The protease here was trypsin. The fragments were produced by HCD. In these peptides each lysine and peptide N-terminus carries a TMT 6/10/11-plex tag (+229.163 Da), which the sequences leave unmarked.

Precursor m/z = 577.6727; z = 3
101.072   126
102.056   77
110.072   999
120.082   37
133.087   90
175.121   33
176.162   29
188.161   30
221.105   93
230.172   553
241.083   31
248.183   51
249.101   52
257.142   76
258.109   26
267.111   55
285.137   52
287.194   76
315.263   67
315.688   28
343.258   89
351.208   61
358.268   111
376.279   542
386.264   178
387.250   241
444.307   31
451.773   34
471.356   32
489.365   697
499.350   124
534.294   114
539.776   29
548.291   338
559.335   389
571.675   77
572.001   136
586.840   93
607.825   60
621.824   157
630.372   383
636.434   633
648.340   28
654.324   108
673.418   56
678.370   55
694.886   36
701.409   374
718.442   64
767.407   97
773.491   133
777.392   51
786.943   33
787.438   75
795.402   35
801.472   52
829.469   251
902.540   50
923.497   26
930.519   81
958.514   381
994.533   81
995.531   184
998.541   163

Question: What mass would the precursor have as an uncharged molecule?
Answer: Mass (neutral) 1729.996 Da, computed as (m/z − 1.00728) × 3.

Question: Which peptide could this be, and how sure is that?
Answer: ITDAAQEHFLK (confidence 0.99)

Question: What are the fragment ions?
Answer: {"101.07": "imm. Q", "102.06": "imm. E", "110.07": "imm. H", "120.08": "imm. F", "230.17": "cleaved tag", "249.10": "internal-EH-18", "257.14": "internal-HF-28", "258.11": "internal-QE", "267.11": "internal-EH", "285.14": "internal-HF", "315.26": "a1", "343.26": "b1", "358.27": "y1-18", "376.28": "y1", "387.25": "y4^2", "444.31": "b2", "451.77": "y5^2", "471.36": "y2-18", "489.37": "y2", "539.78": "b8-17^2", "548.29": "b8^2", "559.34": "b3", "572.00": "p-17^3", "586.84": "y8^2", "621.82": "b9^2", "630.37": "b4", "636.43": "y3", "673.42": "a5", "678.37": "b10^2", "701.41": "b5", "773.49": "y4", "801.47": "a6", "829.47": "b6", "902.54": "y5", "930.52": "a7", "958.51": "b7"}

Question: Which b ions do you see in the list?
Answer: b1, b2, b3, b4, b5, b6, b7, b8, b9 and b10.

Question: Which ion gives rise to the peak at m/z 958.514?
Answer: The peak at m/z 958.514 is assigned to b7, which represents the first 7 residues (ITDAAQE), charge 1+.